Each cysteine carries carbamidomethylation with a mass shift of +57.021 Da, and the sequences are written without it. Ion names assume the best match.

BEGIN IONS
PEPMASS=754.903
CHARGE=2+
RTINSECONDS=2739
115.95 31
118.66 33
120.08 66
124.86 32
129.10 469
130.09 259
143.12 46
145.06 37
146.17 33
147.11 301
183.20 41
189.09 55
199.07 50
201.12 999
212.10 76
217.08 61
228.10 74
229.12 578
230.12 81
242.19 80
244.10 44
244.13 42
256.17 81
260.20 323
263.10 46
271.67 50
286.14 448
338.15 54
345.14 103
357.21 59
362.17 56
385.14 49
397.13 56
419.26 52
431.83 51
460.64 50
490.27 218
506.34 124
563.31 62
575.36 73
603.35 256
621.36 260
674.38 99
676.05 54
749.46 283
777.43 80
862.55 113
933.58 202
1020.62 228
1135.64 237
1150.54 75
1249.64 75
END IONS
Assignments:
120.08	Imm-F
129.10	y1-H2O
130.09	y1-NH3
145.06	b2
147.11	y1
228.10	b3-H2O
242.19	y2-H2O
260.20	y2
345.14	internal TQD
357.21	internal IKD
362.17	internal DFV
490.27	internal KDFV
506.34	y4
603.35	y5-H2O
621.36	y5
749.46	y6
862.55	y7
933.58	y8
1020.62	y9
1135.64	y10
1150.54	b11
ID: GSTQDSAIKDFVLK
ID confidence: 99%
PTMs: none
Backbone bonds with an ion: 11 of 13
Source protein: Protein disulfide-isomerase A4 (PDIA4, P13667)
Observed mass: 1507.791 Da

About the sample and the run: The sample was sourced from Homo sapiens. Ion dissociation was performed by HCD.